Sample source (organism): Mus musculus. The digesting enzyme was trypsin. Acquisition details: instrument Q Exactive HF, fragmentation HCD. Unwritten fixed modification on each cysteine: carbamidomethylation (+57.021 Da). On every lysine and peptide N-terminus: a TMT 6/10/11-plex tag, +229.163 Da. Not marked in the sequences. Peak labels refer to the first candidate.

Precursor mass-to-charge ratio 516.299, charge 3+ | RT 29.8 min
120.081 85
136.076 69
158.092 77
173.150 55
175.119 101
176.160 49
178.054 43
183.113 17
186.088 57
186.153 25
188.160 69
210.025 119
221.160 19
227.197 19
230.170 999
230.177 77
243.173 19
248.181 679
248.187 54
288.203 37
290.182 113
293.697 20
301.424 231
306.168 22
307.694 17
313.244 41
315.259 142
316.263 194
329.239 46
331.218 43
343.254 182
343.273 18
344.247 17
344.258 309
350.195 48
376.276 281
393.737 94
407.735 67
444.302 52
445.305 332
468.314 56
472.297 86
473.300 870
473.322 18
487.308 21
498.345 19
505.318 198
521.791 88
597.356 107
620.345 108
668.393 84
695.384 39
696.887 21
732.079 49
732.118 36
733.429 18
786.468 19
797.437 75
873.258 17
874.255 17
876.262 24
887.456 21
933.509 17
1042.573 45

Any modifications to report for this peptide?
No, there is none to report.

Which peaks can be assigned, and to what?
376.276 (y(1)), 505.318 (y(2)), 620.345 (y(3)), 733.429 (y(4)), 933.509 (y(6)), 329.239 (b(1)), 243.173 (b(2)(2+)), 307.694 (b(3)(2+)), 407.735 (b(5)(2+)), 1042.573 (b(7)), 521.791 (b(7)(2+)), 487.308 (y(2)-H2O), 468.314 (b(2)-NH3), 597.356 (b(3)-NH3), 668.393 (b(4)-NH3), 797.437 (b(5)-NH3), 230.170 (whole tag)

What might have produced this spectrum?
VREAELDEK (confidence 99%)

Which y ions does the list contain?
y1, y2, y3, y4 and y6.

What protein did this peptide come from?
Isoform 7 of Ankyrin-2 (Ank2, Q8C8R3-7), residues 11 to 19.

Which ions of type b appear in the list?
b1, b2, b3, b5 and b7.

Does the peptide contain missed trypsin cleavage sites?
Yes; the enzyme missed 1, after R2.